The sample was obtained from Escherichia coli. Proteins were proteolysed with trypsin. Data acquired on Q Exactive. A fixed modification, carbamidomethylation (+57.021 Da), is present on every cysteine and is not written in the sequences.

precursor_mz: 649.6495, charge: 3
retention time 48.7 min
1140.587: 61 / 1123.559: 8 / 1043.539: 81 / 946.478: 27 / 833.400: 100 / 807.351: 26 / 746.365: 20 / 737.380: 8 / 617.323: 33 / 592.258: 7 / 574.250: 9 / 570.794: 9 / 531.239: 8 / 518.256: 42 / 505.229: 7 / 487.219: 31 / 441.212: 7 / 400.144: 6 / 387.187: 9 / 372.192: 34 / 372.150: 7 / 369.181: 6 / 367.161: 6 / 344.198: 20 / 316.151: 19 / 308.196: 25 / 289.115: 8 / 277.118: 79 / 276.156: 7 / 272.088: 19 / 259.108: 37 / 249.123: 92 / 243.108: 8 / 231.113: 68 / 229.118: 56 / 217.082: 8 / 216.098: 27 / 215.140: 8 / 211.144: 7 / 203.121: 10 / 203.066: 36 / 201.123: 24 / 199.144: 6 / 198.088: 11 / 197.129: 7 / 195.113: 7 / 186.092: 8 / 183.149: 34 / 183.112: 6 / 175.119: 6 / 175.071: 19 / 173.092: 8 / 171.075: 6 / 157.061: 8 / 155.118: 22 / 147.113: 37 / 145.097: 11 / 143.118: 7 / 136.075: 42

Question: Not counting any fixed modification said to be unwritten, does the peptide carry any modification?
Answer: Negative.

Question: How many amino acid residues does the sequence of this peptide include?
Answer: Length: 17 residues.

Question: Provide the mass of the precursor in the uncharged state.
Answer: Using (m/z − 1.00728) × 3, the mass is 1945.927 Da.

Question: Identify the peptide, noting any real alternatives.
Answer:
- EFIDSSQPPLSEVNQEK [99%]

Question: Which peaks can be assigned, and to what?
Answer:
y1: 147.11
int(SS-H2O): 157.06
int(SS): 175.07
int(LS-H2O): 183.11
int(PL-CO): 183.15
int(PP): 195.11
int(SQ-H2O): 198.09
int(LS): 201.12
int(DS): 203.07
int(PL): 211.14
int(SQ): 216.10
int(SE): 217.08
int(ID): 229.12
int(NQ): 243.11
a2: 249.12
b2-H2O: 259.11
y2: 276.16
b2: 277.12
int(PPL): 308.20
int(IDS): 316.15
int(NQE): 372.15
b3-H2O: 372.19
y3-NH3: 387.19
b4-H2O: 487.22
b4: 505.23
y4: 518.26
y10²⁺: 570.79
b5-H2O: 574.25
b5: 592.26
y5: 617.32
y6: 746.37
b7: 807.35
y7: 833.40
y8: 946.48
y9: 1043.54
y10-NH3: 1123.56
y10: 1140.59

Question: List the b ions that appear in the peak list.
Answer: b2, b4, b5 and b7.

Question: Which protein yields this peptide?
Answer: Uncharacterized sulfatase YdeN (ydeN, P77318), residues 532 to 548.